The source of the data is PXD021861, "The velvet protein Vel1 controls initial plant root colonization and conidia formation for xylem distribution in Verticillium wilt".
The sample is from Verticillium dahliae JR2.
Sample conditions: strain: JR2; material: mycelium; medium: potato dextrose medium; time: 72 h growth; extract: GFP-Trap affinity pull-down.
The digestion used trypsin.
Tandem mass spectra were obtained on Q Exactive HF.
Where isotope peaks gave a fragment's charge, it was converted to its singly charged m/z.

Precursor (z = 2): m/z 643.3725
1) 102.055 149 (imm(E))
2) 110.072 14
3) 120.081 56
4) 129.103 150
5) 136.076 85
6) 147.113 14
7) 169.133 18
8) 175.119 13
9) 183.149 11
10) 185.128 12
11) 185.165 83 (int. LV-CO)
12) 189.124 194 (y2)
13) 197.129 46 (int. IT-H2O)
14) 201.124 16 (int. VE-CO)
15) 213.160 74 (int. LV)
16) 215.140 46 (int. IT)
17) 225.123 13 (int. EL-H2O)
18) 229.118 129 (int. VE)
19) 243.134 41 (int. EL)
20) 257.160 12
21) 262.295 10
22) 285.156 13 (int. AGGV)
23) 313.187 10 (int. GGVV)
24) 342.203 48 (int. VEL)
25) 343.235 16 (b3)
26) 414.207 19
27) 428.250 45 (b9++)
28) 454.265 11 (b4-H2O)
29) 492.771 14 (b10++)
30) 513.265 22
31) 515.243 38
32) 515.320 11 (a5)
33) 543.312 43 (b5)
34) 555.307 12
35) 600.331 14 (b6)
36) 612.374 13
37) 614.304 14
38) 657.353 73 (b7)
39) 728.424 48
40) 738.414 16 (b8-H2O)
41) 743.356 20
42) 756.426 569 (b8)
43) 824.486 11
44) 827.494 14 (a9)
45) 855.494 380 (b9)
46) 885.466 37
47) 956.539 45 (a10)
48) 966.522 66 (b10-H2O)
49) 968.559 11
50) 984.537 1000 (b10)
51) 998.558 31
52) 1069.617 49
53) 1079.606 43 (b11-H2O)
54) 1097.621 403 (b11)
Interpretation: KITEAGGVVELVA
Confidence in the match: 99%
Other contenders: none
Mods: none | Formula: C57H100N14O19 | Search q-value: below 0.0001 | Protein's organism: Verticillium dahliae | Neutral mass: 1284.730 Da